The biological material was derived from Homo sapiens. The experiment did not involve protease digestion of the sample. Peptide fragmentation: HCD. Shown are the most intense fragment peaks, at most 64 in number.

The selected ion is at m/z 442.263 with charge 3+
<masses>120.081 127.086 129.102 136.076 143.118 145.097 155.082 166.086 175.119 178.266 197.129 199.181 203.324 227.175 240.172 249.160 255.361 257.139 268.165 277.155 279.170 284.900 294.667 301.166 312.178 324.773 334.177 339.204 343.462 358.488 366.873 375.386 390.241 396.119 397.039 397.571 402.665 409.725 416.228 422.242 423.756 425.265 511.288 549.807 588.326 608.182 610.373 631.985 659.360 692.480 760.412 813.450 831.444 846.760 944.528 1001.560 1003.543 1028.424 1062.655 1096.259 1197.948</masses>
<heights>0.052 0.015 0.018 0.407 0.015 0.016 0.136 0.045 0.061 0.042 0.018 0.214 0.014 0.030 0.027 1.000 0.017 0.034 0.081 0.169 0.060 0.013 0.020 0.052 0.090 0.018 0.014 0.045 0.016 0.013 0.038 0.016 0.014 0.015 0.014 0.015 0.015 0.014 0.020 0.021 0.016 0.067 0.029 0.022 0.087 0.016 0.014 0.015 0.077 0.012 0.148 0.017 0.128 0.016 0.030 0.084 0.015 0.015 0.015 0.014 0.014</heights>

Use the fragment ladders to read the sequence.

The neutral mass is 1323.767 Da for the 3+ precursor at m/z 442.263.

Here is the y series, read from the C-terminus and starting from water plus a proton (19.018):
y1 175.119: +156.101 = R
y2 312.178: +137.059 = H
y3 425.265: +113.087 = L/I
y4 588.326: +163.061 = Y
y5 659.360: +71.034 = A
y6 760.412: +101.052 = T
y7 831.444: +71.032 = A
y8 944.528: +113.084 = L/I
y9 1001.560: +57.032 = G
Subtract the last y ion from the whole peptide (MH+): 323.21 = an open gap

From these steps alone: [323.21]GLATAYLHR. Leu and Ile weigh the same, so both are written L.

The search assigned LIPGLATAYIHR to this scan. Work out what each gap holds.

Gap 323.21 -> LIP (323.221)
Calculated mass 1323.766 Da; observed 1323.767 Da.

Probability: 99%
Annotated peaks: immonium Y at 136.08 | y1 at 175.12 | a2 at 199.18 | b2 at 227.18 | int. IPG at 268.17 | y4++ at 294.67 | y2 at 312.18 | int. PGLA at 339.20 | y10+++ at 366.87 | y7++ at 416.23 | y3 at 425.27 | int. PGLATA at 511.29 | y10++ at 549.81 | y4 at 588.33 | y5 at 659.36 | y6 at 760.41 | y7 at 831.44 | y8 at 944.53 | y9 at 1001.56